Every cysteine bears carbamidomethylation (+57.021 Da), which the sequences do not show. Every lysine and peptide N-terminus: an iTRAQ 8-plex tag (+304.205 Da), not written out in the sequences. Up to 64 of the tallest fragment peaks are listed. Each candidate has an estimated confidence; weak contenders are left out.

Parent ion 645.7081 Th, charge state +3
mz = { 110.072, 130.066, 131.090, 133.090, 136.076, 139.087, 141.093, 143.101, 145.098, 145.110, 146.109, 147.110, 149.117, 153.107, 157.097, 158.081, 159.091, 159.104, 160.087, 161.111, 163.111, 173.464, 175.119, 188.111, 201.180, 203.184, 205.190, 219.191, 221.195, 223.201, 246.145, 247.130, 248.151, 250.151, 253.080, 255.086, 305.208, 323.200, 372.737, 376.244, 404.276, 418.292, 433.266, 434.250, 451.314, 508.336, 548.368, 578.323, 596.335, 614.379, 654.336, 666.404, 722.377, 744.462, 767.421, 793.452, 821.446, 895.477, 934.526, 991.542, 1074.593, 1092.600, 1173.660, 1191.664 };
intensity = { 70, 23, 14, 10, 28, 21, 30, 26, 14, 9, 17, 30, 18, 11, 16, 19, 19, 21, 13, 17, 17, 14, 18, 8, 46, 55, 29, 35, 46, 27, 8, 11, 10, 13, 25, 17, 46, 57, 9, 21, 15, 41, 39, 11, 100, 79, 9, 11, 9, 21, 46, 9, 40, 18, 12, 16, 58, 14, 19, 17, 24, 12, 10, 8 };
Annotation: 451.314 -> y1 +K, 508.336 -> y2 +G, 323.200 -> y3++ +H, 744.462 -> y4 +V, 372.737 -> y4++, 418.292 -> b1 +L, 578.323 -> b2 +C, 722.377 -> b4 +SG, 821.446 -> b5 +V, 934.526 -> b6 +L, 991.542 -> b7 +G, 1092.600 -> b8 +T, 1191.664 -> b9 +V, 1074.593 -> b8-H2O, 1173.660 -> b9-H2O, 793.452 -> a5, 110.072 -> immonium H, 305.208 -> intact tag
Best candidate: LCSGVLGTVVHGK (prob. 0.99)
Calculated mass: 1934.1233 Da; Precursor error: -10.7 ppm; Backbone bonds with an ion: 11 of 12; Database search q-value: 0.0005; Neutral mass: 1934.102 Da

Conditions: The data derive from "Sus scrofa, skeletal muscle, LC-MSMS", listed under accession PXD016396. Sample: Sus scrofa domesticus. Sample conditions: run type: fraction series; strain: Duroc x Landrace x Large White crossbred; material: longissimus dorsi skeletal muscle; multiplexed diets: control (1.31% lysine), lysine deficiency (0.83% lysine), lysine rescue, pooled reference; fraction: 10. Proteolytic enzyme: trypsin. Fragmentation: HCD; instrument: Orbitrap Fusion.